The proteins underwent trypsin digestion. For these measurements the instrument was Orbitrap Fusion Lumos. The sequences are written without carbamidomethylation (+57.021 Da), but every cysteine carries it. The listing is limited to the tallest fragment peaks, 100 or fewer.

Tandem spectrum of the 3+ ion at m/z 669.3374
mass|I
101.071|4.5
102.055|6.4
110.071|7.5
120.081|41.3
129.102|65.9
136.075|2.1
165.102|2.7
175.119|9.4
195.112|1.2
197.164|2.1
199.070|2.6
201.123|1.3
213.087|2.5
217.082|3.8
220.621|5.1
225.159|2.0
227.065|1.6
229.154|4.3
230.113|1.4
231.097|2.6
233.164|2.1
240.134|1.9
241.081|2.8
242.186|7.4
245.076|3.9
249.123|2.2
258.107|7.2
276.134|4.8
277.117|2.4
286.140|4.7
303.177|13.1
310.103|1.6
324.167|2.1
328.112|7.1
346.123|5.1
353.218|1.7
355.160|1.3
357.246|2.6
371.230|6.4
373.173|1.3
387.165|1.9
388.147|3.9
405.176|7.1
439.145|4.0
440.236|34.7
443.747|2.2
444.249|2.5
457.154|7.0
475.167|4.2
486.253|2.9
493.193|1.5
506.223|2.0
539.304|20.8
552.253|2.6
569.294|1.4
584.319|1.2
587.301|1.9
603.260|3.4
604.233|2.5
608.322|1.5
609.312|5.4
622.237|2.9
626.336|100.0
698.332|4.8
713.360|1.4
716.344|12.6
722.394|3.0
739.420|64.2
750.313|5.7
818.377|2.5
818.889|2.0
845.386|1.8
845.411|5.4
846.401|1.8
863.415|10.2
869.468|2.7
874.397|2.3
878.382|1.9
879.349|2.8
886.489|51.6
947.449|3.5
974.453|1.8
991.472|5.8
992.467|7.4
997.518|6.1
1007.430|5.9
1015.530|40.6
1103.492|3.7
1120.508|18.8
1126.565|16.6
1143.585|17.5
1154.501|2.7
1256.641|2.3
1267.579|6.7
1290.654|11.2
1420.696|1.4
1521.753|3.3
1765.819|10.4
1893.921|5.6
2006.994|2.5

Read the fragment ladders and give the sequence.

The precursor's neutral mass is 2004.990 Da, given m/z 669.3374 and charge 3+.

From the C-terminus, the y series, with water plus one proton (19.018) as its origin:
y1 175.119: +156.101 = R
y2 303.177: +128.058 = Q
y3 440.236: +137.059 = H
y4 539.304: +99.068 = V
y5 626.336: +87.032 = S
y6 739.420: +113.084 = L/I
y7 886.489: +147.069 = F
y8 1015.530: +129.041 = E
y9 1143.585: +128.055 = Q
y10 1290.654: +147.069 = F
The whole peptide (MH+) lies 715.34 above the last y ion, matching an unassigned stretch

In the b series, reading runs from the N-terminus and begins at a proton (1.007):
b2 242.186: +241.179 = a gap that may be K + L/I (this step gives no order)
b3 371.230: +129.044 = E
b4 486.253: +115.023 = D
b5 587.301: +101.048 = T
b6 716.344: +129.043 = E
b7 863.415: +147.071 = F
b8 991.472: +128.057 = Q
b9 1120.508: +129.036 = E
b10 1267.579: +147.071 = F

Result: (241.179 Da)EDTEFQEFLSVHQR, incomplete where a mass is shown. L stands for leucine or isoleucine, which have the same mass.

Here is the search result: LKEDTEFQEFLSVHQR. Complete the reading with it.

LK accounts for the 241.179 gap (calc. 241.179).
Calculated mass 2004.991 Da; observed 2004.990 Da.

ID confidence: 0.95
Matched peaks:
101.071,immonium Q
102.055,immonium E
110.071,immonium H
120.081,immonium F
175.119,y1
199.070,internal DT-18
201.123,internal LS
213.087,internal TE-18
217.082,internal DT
220.621,y3^2
225.159,b2-17
227.065,internal ED-18
230.113,internal QE-28
231.097,internal TE
242.186,b2
245.076,internal ED
249.123,internal EF-28
258.107,internal QE
276.134,internal FQ
277.117,internal EF
303.177,y2
324.167,internal SVH
328.112,internal EDT-18
346.123,internal EDT
353.218,b3-18
355.160,internal KED-18
371.230,b3
373.173,internal KED
387.165,internal EFQ-18
405.176,internal EFQ
440.236,y3
443.747,y7^2
475.167,internal EDTE
486.253,b4
493.193,internal DTEF
506.223,internal TEFQ
539.304,y4
569.294,b5-18
587.301,b5
608.322,y5-18
609.312,y5-17
626.336,y5
698.332,b6-18
716.344,b6
722.394,y6-17
739.420,y6
863.415,b7
869.468,y7-17
874.397,y14-17^2
886.489,y7
974.453,b8-17
991.472,b8
997.518,y8-18
1015.530,y8
1103.492,b9-17
1120.508,b9
1126.565,y9-17
1143.585,y9
1267.579,b10
1290.654,y10